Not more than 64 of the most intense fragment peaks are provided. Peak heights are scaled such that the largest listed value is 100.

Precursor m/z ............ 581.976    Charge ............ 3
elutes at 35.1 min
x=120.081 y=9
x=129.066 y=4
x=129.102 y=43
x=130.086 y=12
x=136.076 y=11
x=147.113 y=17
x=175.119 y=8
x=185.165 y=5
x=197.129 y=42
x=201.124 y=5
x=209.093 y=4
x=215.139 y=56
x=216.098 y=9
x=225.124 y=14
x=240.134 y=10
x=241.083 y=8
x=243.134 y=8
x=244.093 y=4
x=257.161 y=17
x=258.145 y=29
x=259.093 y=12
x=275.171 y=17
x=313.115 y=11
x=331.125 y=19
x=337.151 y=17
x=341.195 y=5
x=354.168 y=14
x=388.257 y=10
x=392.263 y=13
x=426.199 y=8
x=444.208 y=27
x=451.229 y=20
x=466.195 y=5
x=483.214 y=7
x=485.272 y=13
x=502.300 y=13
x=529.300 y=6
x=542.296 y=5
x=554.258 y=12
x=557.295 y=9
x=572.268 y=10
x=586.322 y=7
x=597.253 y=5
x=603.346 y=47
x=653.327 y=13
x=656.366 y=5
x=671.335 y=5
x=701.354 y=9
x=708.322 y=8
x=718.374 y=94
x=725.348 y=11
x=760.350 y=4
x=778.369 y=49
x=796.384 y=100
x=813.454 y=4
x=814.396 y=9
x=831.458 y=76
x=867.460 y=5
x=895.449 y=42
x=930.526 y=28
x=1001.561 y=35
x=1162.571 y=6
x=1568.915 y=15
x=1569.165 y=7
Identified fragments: y1 (147.11), y2 (275.17), y3 (388.26), y4 (502.30), y5 (603.35), y6 (718.37), y7 (831.46), y8 (930.53), y9 (1001.56), b2 (243.13), b7 (814.40), y1-18 (129.10), y1-17 (130.09), y2-18 (257.16), y2-17 (258.15), y4-17 (485.27), y5-17 (586.32), y7-18 (813.45), b2-18 (225.12), b3-18 (354.17), b5-18 (597.25), b6-18 (725.35), b7-18 (796.38), b8-18 (895.45), a2 (215.14), internal TN (216.10), internal EE-18 (241.08), internal EN (244.09), internal EE (259.09), internal DTN-18 (313.12), internal DTN (331.13), internal IDTN (444.21)
Leading candidate: ELEENKAVIDTNIQK (prob. 99%)
Molecular formula: C74H126N20O28 | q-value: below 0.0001 | Precursor neutral mass: 1742.906 Da

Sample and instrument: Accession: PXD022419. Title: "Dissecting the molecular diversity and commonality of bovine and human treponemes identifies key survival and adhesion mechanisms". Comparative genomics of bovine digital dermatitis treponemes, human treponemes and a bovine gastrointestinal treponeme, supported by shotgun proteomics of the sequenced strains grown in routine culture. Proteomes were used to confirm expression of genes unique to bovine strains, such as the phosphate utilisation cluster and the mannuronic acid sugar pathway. Sample details: organism: Treponema phagedenis; material: cell pellet. Proteins were proteolysed with trypsin. Data were collected on Q Exactive.